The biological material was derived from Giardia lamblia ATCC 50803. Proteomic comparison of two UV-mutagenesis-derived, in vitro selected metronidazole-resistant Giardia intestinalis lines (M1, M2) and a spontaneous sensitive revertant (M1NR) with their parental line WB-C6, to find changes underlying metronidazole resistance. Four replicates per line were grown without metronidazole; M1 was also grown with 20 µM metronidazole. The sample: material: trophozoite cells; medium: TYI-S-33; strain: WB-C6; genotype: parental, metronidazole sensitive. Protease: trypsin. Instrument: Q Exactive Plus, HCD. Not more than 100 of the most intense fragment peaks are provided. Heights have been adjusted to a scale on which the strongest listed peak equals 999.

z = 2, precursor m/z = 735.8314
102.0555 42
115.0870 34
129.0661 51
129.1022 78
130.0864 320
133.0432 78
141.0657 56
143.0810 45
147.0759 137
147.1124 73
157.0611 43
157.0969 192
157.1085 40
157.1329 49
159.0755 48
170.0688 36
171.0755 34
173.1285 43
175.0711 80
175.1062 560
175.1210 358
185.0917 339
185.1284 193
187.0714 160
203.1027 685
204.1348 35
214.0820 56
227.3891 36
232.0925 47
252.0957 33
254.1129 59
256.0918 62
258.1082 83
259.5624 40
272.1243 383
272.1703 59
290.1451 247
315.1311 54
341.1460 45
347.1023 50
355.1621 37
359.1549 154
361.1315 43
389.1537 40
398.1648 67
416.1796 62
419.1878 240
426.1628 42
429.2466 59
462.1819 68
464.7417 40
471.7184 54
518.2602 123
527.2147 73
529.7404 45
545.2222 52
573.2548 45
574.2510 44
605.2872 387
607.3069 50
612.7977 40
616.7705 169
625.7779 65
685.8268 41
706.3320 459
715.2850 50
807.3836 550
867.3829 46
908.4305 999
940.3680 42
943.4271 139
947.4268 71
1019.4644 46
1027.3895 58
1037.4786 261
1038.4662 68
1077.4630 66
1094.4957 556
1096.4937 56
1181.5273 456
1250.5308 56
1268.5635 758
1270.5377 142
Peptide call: TTSSGETTTSVEDR (confident)
Modifications: none | Molecular formula: C56H95N17O29 | Precursor mass error: +0.1 ppm | Bond coverage: 11 of 13 | Protein's organism: Giardia intestinalis | Observed mass: 1469.648 Da | Stretches of unproven order: none
Matched peaks:
102.0555  imm. E
147.0759  internal-SS-CO
157.0611  internal-SS-H2O
157.1085  y_1-H2O
159.0755  internal-GE-CO
175.0711  internal-SS
175.1062  a_2
175.1210  y_1
185.0917  b_2-H2O
187.0714  internal-GE
203.1027  b_2
214.0820  internal-SSG-H2O
232.0925  internal-SSG
272.1243  b_3-H2O
290.1451  y_2
359.1549  b_4-H2O
416.1796  b_5-H2O
419.1878  y_3
518.2602  y_4
545.2222  b_6-H2O
605.2872  y_5
625.7779  y_12-H2O 2+
706.3320  y_6
807.3836  y_7
908.4305  y_8
1019.4644  y_9-H2O
1037.4786  y_9
1077.4630  y_10-NH3
1094.4957  y_10
1181.5273  b_12
1250.5308  y_12-H2O
1268.5635  y_12